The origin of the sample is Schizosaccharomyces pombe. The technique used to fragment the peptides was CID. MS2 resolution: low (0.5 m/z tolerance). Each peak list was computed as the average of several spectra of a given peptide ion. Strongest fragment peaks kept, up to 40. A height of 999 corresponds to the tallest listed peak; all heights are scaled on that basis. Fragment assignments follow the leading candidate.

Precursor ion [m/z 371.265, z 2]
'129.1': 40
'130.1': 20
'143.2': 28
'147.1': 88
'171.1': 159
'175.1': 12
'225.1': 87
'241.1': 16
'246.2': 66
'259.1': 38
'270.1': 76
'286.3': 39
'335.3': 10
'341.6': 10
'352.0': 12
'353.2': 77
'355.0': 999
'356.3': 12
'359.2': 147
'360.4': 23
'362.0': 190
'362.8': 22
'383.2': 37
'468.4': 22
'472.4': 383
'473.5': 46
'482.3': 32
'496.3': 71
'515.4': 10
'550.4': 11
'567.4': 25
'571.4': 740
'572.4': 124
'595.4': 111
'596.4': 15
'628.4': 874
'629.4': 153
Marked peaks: 147.1 [y1 +K]; 246.2 [y2 +V]; 359.2 [y3 +L]; 472.4 [y4 +L]; 571.4 [y5 +V]; 286.3 [y5^2]; 628.4 [y6 +G]; 171.1 [b2 +LG]; 270.1 [b3 +V]; 383.2 [b4 +L]; 496.3 [b5 +L]; 595.4 [b6 +V]; 129.1 [y1-18]; 143.2 [a2]; 468.4 [a5]; 567.4 [a6]; 362.0 [precursor-18^2]; 360.4 [y3 iso1]; 473.5 [y4 iso1]; 572.4 [y5 iso1]; 596.4 [b6 iso1]; 629.4 [y6 iso1]
Suggested sequence: LGVLLVK (prob. 0.99)
Modified residues: none | Molecular formula: C36H68N8O8 | Calculated mass: 740.5160 Da | Protein match: Uncharacterized N-acetyltransferase C1271.07c (SPBC1271.07c, O94340) | Organism: Schizosaccharomyces pombe